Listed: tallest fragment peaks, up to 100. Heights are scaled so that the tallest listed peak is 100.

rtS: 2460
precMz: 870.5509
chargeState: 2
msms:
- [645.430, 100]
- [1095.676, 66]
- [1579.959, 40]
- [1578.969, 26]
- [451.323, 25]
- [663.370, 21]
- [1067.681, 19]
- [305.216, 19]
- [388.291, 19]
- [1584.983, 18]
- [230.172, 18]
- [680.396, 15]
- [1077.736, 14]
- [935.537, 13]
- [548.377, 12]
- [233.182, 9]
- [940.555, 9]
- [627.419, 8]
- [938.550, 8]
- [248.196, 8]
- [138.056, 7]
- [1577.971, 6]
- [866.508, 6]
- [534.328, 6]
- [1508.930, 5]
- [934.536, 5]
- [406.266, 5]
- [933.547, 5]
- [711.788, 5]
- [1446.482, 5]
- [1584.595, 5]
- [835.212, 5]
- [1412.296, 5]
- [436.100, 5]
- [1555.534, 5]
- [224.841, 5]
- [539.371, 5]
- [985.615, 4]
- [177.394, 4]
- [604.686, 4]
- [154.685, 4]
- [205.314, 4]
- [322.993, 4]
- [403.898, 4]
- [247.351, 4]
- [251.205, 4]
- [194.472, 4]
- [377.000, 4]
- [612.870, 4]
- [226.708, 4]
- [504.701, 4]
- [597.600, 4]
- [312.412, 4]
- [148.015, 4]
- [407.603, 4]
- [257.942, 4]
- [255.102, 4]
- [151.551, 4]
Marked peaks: 451.323 y1 | 548.377 y2 | 645.430 y3 | 1077.736 y4 | 539.371 y4^2 | 406.266 b1 | 534.328 b2 | 663.370 b3 | 1095.676 b4 | 627.419 y3-18 | 1067.681 a4 | 305.216 cleaved tag
Top hit: [+304.2071]-TQEK[+304.2071]PPK[+304.2071]
Probability correct: 0.98
Runners-up: none close
Elemental formula: C60[13C]21H137N13[15N]6O21
Theoretical neutral mass: 1739.0763 Da
Matched intensity: 47%
Backbone bonds with an ion: 6 of 6
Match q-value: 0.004
Precursor neutral mass: 1739.087 Da

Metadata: Biological source: Mus musculus. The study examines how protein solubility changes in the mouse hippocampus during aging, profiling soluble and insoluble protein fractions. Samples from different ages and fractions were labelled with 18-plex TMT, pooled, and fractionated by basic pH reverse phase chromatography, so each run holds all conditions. The sample: run type: fraction series; material: hippocampus; fraction: 6. The sample was digested using trypsin. Acquired on Orbitrap Exploris 480 with HCD.